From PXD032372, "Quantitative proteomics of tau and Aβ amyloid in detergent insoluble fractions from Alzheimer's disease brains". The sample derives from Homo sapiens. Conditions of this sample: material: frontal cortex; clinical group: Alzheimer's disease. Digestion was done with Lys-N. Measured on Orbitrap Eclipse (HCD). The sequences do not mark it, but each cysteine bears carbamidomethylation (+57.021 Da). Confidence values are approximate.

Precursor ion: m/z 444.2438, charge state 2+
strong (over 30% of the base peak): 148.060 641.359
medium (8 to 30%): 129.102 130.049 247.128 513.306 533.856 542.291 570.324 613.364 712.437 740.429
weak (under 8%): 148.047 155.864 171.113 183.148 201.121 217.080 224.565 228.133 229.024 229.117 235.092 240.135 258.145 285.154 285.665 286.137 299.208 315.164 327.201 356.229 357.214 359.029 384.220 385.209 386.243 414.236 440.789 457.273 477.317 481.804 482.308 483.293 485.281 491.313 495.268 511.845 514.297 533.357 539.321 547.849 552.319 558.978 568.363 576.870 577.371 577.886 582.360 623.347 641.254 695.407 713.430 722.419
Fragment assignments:
ion	m/z
y1 +E	148.060
y2 +V	247.128
b2 +KE	258.145
b3 +G	315.164
b4 +V	414.236
b5 +V	513.306
b6 +G	570.324
b6(2+)	285.665
b7 +A	641.359
b8 +V	740.429
y1-H2O	130.049
y2-H2O	229.117
b2-H2O	240.135
b6-H2O	552.319
b7-H2O	623.347
b8-H2O	722.419
a7	613.364
a8	712.437
int AV	171.113
int VGA	228.133
int EGV	286.137
int VVGA	327.201
int EGVV	385.209
First choice: KEGVVGAVE (confidence 99%)
Mods: none; Chemical formula: C38H66N10O14; Intensity explained: 74%; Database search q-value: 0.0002; Residues whose order the peaks leave open: K1-E2